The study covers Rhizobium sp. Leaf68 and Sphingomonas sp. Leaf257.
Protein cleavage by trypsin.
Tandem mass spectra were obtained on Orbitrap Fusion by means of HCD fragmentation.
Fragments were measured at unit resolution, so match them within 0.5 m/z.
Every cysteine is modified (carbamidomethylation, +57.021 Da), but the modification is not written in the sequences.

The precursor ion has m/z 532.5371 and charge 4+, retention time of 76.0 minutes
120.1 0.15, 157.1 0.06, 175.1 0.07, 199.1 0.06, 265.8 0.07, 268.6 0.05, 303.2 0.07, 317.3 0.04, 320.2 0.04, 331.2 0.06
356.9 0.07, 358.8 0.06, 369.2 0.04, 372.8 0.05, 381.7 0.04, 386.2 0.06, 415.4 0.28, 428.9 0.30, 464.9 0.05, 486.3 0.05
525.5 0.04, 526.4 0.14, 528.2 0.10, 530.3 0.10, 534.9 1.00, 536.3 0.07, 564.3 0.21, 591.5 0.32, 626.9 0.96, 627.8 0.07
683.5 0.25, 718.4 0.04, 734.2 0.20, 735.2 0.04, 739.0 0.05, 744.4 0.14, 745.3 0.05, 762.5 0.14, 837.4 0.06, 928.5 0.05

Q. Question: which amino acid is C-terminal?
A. Arginine, R.

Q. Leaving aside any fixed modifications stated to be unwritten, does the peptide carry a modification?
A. No, none to report.

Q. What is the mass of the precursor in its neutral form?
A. 2126.119 Da, the result of (m/z minus 1.00728) times 4.

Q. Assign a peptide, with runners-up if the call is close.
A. YRPFPTIALPDRQWPNR (prob. 99%)

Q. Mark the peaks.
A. {"Imm-F": 120.1, "y1-H2O+": 157.1, "y1+": 175.1, "b2-NH3+": 303.2, "b2+": 320.2, "b5++": 331.2, "y3-NH3+": 369.2, "b6++": 381.7, "y3+": 386.2, "y6++": 428.9, "b8-H2O++": 464.9, "y7++": 486.3, "p-H2O++++": 528.2, "b9++": 530.3, "y8++": 534.9, "a4+": 536.3, "b4+": 564.3, "y9++": 591.5, "y10++": 626.9, "y11++": 683.5, "y12++": 734.2, "b6-H2O+": 744.4, "b6+": 762.5, "b8-H2O+": 928.5}

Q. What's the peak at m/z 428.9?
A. m/z 428.9 = y6++; the last 6 residues (RQWPNR), charge 2+.

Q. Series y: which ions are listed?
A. y1, y3, y6, y7, y8, y9, y10, y11 and y12.